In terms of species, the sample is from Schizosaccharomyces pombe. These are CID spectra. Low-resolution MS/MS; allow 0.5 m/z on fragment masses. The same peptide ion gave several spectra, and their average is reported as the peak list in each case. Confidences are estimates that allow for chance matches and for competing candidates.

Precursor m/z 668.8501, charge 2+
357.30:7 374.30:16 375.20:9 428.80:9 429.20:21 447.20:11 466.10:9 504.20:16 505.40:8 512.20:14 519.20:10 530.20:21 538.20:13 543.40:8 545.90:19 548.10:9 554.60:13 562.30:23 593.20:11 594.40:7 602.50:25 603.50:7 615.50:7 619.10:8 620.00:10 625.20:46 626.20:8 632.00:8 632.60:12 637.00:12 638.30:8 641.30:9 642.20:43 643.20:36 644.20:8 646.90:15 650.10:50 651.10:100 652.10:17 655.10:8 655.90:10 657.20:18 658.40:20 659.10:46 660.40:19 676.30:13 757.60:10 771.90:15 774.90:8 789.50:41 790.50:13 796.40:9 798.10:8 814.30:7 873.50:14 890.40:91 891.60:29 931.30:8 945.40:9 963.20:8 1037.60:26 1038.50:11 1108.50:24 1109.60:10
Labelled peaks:
m/z 374.30: y3
m/z 562.30: y5
m/z 676.30: y6
m/z 789.50: y7
m/z 890.40: y8
m/z 1037.60: y9
m/z 1108.50: y10
m/z 447.20: b4
m/z 357.30: y3-NH3
m/z 873.50: y8-NH3
m/z 429.20: b4-H2O
m/z 530.20: b5-H2O
m/z 814.30: b8-H2O
m/z 945.40: b9-H2O
m/z 790.50: y7 isotope
m/z 891.60: y8 isotope
m/z 1038.50: y9 isotope
m/z 1109.60: y10 isotope
Candidate sequences:
  EVAFTINGMNLK - 0.99
Mods: none | Chemical formula: C59H97N15O18S | Share of listed intensity explained: 33% | From protein: Large ribosomal subunit protein uL22B (rpl1702, O59794) | Residues: 31-42 | Stretches of unproven order: E1-V2, G8-M9, N10-K12